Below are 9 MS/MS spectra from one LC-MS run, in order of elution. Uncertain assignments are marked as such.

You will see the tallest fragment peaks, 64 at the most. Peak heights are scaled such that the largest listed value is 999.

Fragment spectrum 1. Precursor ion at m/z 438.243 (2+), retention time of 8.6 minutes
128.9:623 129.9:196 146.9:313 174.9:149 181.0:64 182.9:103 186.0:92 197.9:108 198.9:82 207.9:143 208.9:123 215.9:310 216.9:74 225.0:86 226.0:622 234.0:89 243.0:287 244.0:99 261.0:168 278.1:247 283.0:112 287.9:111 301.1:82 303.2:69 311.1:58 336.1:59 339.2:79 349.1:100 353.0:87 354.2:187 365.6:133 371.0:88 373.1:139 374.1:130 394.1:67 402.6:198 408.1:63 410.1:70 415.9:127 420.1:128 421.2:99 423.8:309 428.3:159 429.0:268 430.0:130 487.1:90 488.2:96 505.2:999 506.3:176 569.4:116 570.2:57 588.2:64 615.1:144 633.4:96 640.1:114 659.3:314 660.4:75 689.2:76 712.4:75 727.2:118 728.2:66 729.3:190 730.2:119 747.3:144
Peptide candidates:
1. AGNKPFNK (almost certain)
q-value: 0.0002
Organism: Escherichia coli
Explained peaks:
b2: 128.9
y1: 146.9
b3-H2O: 225.0
b3-NH3: 226.0
b3: 243.0
y2: 261.0
b4-H2O: 353.0
b4: 371.0
y7^2: 402.6
y3: 408.1
p-H2O^2: 429.0
y4-NH3: 488.2
y4: 505.2
y4 M+1: 506.3
b6: 615.1
y5: 633.4
b7: 729.3
y6: 747.3

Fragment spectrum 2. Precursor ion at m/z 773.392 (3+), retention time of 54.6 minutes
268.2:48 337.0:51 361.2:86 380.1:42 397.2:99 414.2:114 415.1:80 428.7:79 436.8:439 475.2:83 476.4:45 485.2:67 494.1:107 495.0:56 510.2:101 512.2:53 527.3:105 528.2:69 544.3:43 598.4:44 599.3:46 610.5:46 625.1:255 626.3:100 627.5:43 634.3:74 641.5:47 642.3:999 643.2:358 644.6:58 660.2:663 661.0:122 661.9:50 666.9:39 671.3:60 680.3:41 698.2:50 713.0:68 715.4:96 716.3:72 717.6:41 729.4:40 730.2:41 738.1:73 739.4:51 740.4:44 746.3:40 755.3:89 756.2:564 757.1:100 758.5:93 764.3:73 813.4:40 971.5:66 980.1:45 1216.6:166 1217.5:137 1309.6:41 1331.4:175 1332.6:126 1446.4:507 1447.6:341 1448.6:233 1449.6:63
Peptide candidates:
1. AYSGVRPLVASDDDPSGRNVSR (highly likely)
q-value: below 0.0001
Organism: Escherichia coli
Explained peaks:
y3: 361.2
y8^2: 436.8
y4: 475.2
y9^2: 494.1
b6: 634.3
y6-NH3: 671.3
y14^2: 738.1
b12: 1216.6

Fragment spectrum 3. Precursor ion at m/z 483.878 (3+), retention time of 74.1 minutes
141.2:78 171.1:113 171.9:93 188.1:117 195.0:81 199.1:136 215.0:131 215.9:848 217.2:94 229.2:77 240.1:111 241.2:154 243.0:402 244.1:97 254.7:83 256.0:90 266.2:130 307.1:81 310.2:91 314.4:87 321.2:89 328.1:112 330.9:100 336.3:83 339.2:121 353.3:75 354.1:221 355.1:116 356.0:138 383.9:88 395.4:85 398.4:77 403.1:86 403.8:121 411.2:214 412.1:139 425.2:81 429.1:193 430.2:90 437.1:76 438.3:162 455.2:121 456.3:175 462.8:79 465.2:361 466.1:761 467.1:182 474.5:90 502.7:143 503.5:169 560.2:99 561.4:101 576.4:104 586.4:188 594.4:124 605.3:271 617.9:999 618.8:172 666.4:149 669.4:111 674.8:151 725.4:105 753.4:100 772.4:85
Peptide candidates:
1. TNDDFFEM[+15.9949]MKR (about even)
2. TNDDFFEMM[+15.9949]KR (about even)
Organism: Escherichia coli
Explained peaks, taking the likeliest candidate:
a2: 188.1
b2-NH3: 199.1
b2: 215.9
y6^2 or b4-NH3: 429.1
y7^2: 502.7
y8^2: 560.2
y9^2: 617.9
y10^2: 674.8

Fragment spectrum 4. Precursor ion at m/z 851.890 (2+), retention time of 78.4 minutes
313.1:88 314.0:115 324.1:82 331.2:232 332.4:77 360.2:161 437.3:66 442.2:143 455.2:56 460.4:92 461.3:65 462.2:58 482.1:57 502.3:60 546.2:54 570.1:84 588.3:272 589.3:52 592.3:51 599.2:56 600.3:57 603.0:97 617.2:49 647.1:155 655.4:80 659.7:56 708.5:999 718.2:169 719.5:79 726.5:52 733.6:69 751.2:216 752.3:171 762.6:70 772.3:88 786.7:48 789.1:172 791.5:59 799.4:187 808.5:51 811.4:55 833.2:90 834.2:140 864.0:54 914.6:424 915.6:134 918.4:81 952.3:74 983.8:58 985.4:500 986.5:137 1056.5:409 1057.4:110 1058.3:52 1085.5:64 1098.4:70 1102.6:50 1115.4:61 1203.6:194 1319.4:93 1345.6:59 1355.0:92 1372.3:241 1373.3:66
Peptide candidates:
1. DGDPDFAAYYKEPSK (almost certain)
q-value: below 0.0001
Organism: Escherichia coli
Explained peaks:
y3-H2O: 313.1
y3-NH3: 314.0
y3: 331.2
y4-H2O: 442.2
y4: 460.4
b5-H2O: 482.1
y5-H2O: 570.1
y5: 588.3
y5 M+1: 589.3
b6: 647.1
y11^2: 659.7
y12^2: 708.5
b7: 718.2
y6: 751.2
b8: 789.1
y7: 914.6
y7 M+1: 915.6
b9: 952.3
y8: 985.4
y8 M+1: 986.5
y9: 1056.5
y9 M+1: 1057.4
b10: 1115.4
y10: 1203.6
b12: 1372.3
b12 M+1: 1373.3

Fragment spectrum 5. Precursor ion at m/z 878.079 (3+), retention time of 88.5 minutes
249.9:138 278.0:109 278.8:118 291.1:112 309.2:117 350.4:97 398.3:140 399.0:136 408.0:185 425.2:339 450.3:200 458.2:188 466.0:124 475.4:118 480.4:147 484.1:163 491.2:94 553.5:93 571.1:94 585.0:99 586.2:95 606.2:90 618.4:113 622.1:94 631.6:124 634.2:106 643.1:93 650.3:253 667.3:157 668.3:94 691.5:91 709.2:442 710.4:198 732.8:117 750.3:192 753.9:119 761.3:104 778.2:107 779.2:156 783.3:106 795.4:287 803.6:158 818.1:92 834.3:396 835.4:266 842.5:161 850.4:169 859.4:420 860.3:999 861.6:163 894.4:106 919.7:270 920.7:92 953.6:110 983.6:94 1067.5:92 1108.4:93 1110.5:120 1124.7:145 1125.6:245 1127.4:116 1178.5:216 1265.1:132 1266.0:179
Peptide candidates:
1. NYFNQQPAYVLREDGSQGEAM[+15.9949]AK (highly likely)
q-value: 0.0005
Organism: Escherichia coli
Explained peaks:
b2: 278.0
b3: 425.2
y6: 622.1
b5-NH3 or y18-H2O^3: 650.3
b5: 667.3
y7: 750.3
y14^2: 753.9
b6-NH3: 778.2
b6: 795.4
b13-H2O^2: 803.6
y22-H2O^3: 834.3
y9: 894.4
y17^2: 919.7
y18^2: 983.6
y21^2: 1178.5

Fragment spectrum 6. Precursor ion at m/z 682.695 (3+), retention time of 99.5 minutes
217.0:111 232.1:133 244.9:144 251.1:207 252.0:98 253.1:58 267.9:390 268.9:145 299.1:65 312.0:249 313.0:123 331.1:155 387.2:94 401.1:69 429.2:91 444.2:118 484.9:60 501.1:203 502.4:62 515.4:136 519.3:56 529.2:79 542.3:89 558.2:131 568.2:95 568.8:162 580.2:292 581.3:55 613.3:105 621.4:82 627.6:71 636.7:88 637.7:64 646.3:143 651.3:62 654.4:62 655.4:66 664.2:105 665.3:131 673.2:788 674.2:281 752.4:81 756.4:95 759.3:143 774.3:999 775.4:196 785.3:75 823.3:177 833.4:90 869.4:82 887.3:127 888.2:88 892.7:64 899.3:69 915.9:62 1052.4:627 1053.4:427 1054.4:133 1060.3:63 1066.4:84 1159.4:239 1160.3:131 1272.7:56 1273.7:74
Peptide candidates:
1. LMDSIAKGDEVLTNGGLVGR selected as M+1 (highly likely)
Explained peaks:
a2: 217.0
y2: 232.1
b2: 244.9
y5^2: 251.1
y3: 331.1
y8^2: 387.2
y4: 444.2
y5: 501.1
y6: 558.2
b11^2: 580.2
b6-H2O: 613.3
b12^2: 636.7
y7-H2O: 654.4
y7-NH3: 655.4
b7: 759.3
y9-NH3: 869.4
b10: 1060.3
b11: 1159.4
b11 M+1: 1160.3
b12: 1272.7

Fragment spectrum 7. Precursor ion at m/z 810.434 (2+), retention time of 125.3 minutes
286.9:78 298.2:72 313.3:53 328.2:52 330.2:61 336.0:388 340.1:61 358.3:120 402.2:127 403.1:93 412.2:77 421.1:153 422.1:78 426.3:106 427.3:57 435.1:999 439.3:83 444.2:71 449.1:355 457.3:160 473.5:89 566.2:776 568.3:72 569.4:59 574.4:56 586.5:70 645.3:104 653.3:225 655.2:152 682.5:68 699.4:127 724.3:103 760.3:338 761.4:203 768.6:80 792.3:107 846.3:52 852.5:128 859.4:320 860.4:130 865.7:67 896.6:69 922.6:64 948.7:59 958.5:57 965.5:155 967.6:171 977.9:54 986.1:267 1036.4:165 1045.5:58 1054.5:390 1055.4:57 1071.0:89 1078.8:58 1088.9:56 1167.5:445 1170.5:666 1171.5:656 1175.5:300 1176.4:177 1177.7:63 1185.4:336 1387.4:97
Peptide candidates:
1. VLEEALLQASMPYR (almost certain)
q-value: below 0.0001
Organism: Escherichia coli
Explained peaks:
y3: 435.1
y4: 566.2
y5: 653.3
b6: 655.2
y6: 724.3
b7: 768.6
y7: 852.5
b8: 896.6
y8: 965.5
b9: 967.6
b10-H2O: 1036.4
b10: 1054.5
b10 M+1: 1055.4
b11-H2O: 1167.5
b11: 1185.4

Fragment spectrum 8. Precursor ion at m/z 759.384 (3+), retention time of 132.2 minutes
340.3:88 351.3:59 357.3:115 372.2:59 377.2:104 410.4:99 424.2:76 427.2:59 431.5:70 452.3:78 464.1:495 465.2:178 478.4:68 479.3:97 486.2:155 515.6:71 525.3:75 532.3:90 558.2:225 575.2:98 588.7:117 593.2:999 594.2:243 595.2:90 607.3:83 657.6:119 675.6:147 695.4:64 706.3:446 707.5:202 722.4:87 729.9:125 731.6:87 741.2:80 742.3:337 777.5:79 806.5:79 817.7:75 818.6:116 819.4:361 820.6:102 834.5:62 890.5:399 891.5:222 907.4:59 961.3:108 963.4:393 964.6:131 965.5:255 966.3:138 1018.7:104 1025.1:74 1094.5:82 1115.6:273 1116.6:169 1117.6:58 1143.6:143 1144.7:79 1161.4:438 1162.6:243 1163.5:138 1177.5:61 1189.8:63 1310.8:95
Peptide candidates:
1. DLQEKYGEPTPQALLESAMR (almost certain)
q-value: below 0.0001
Organism: Escherichia coli
Explained peaks:
y3: 377.2
y7^2: 410.4
y4: 464.1
y4 M+1: 465.2
b4: 486.2
y10^2: 558.2
y5-H2O: 575.2
y5: 593.2
y5 M+1: 594.2
y12^2: 657.6
y6: 706.3
y6 M+1: 707.5
y13^2: 722.4
y7: 819.4
y8: 890.5
y8 M+1: 891.5
b16^2: 907.4
b8: 963.4
b8 M+1: 964.6
y10: 1115.6
y10 M+1: 1116.6
b10: 1161.4
b10 M+1: 1162.6

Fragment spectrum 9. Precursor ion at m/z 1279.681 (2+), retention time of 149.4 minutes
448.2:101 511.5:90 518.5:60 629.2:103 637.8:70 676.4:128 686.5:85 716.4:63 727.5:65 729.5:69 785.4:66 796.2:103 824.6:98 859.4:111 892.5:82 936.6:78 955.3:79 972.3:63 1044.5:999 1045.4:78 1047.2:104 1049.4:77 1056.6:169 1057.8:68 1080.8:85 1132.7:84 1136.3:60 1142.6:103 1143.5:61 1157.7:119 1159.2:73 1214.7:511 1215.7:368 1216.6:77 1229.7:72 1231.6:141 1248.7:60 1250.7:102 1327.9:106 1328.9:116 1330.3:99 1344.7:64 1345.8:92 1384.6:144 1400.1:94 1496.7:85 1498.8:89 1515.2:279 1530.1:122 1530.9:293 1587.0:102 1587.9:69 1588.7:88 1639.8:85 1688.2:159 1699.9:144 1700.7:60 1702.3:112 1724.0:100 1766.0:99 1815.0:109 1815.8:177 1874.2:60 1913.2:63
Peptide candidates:
1. SM[+15.9949]NVPTVNLGMALGLPAVTETWIK (highly likely)
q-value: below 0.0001
Organism: Escherichia coli
Explained peaks:
b4: 448.2
b6-NH3: 629.2
y5: 676.4
b7-H2O: 727.5
b8: 859.4
b9: 972.3
y9: 1044.5
y9 M+1: 1045.4
y20-H2O^2: 1047.2
y20^2: 1056.6
a11: 1132.7
b11-H2O: 1142.6
y10: 1157.7
y11: 1214.7
y11 M+1: 1215.7
b12: 1231.6
y12: 1327.9
b13: 1344.7
b14-NH3: 1384.6
b15-H2O: 1496.7
y14: 1530.1
y15: 1587.0
y15 M+1: 1587.9
y16: 1699.9
y16 M+1: 1700.7
y18: 1913.2

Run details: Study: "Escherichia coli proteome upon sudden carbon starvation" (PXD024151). Taxonomy: Escherichia coli. Conditions of this sample: material: cells. Digestion protease: trypsin. Peptides were fragmented with CID and the spectra were recorded on LTQ Orbitrap Elite. Expect fragment mass errors of up to 0.5 m/z.